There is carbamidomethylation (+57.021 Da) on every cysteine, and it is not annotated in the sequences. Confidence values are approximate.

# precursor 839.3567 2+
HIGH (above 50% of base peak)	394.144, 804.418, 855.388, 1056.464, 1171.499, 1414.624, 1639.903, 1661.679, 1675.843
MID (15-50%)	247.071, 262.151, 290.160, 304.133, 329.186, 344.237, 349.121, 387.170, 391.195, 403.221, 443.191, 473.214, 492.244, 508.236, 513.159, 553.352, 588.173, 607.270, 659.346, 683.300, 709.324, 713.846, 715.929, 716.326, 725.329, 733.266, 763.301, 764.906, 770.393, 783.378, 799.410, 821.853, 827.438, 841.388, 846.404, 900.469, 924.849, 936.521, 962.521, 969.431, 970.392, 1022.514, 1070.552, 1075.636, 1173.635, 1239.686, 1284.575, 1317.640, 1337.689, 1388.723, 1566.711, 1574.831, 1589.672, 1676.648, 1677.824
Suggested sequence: DMFLDSNFTDTESR
Confidence: 99%
Not ruled out: none
Chemical formula: C70H104N18O28S
Matched intensity: 32%
Protein: Mitogen-activated protein kinase kinase kinase 5 (MAP3K5, Q99683)
Residues: 399-412
Protein's organism: Homo sapiens
Measured neutral mass: 1676.699 Da
Order taken from the database: D1-M2, F8-T9, S13-R14
Annotated peaks:
262.151 → y2
391.195 → y3
394.144 → b3
492.244 → y4
607.270 → y5
716.326 → y12++
855.388 → y7
969.431 → y8
1056.464 → y9
1171.499 → y10
1284.575 → y11
1414.624 → y12-NH3

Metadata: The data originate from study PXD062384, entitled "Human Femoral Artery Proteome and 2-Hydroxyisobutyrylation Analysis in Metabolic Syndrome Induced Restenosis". The sample is from Homo sapiens. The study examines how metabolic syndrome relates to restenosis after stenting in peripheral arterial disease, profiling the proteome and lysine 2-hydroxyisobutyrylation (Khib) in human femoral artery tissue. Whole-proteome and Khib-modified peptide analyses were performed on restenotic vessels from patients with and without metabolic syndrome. Protein digestion was performed with trypsin. Source instrument: timsTOF Pro. Charge deconvolution was applied to those fragments whose charge was readable.